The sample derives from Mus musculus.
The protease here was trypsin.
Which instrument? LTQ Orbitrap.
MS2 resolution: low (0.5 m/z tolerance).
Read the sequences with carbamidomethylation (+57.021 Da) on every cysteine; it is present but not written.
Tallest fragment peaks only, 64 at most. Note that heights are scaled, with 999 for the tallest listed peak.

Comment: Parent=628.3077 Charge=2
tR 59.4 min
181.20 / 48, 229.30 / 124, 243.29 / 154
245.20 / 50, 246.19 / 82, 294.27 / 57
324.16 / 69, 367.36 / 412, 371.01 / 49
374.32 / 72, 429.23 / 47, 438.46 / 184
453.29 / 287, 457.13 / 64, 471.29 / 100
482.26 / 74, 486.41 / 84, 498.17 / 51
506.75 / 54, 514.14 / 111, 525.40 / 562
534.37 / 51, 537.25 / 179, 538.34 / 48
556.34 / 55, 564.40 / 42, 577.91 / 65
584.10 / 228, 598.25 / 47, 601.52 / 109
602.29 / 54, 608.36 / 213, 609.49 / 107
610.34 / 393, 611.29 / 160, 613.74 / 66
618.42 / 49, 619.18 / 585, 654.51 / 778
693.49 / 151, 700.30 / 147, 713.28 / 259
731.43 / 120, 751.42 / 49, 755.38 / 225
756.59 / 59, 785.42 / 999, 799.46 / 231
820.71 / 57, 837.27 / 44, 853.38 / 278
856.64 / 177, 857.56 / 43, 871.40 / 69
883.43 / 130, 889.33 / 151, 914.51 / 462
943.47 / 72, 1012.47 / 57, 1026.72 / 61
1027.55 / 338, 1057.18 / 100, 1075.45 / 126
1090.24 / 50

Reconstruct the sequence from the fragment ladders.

The 2+ precursor at m/z 628.3077 corresponds to a neutral mass of 1254.601 Da.

Reading from the C-terminal end, the y series starts at water plus a proton (19.018):
y 181.20: +162.18 = a gap, not read here
y 367.36: +186.16 = W
y 438.46: +71.10 = A
y 525.40: +86.94 = S
y 654.51: +129.11 = E
y 785.42: +130.91 = M
y 914.51: +129.09 = E
y 1027.55: +113.04 = L/I
Interval from the last y ion to the full peptide (MH+): 228.06 = a gap that could be D + L/I, or E + V, or M + P, or N + N

b series read N-terminus first; origin at a proton (1.007):
b2 229.30: +228.29 = a gap that could be D + L/I, or E + V, or M + P, or N + N
b4 471.29: +241.99 = a gap that could be E + L/I, or K/Q + N
b6 731.43: +260.14 = a gap that could be E + M, or F + L/I, or L/I + M(+15.99), or P + Y
b8 889.33: +157.90 = a gap that could be A + S, or G + T
b9 1075.45: +186.12 = W
From the last b ion to the whole peptide (MH+, less water): 162.15 = a gap, not read here

These singly charged ions give only part of the sequence: (228.29 Da)LEMESAW(162.18 Da). L = Leu or Ile.

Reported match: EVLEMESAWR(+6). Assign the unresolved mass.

EV accounts for the 228.29 gap (calc. 228.111).
R(+6) accounts for the 162.18 gap (calc. 162.121).
Peptide mass: 1254.601 Da (calculated).

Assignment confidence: 0.99
Identified fragments: 181.20 y1 | 367.36 y2 | 438.46 y3 | 525.40 y4 | 654.51 y5 | 785.42 y6 | 914.51 y7 | 1027.55 y8 | 229.30 b2 | 471.29 b4 | 731.43 b6 | 889.33 b8 | 1075.45 b9 | 324.16 b3-H2O | 453.29 b4-H2O | 713.28 b6-H2O | 871.40 b8-H2O | 619.18 precursor-H2O++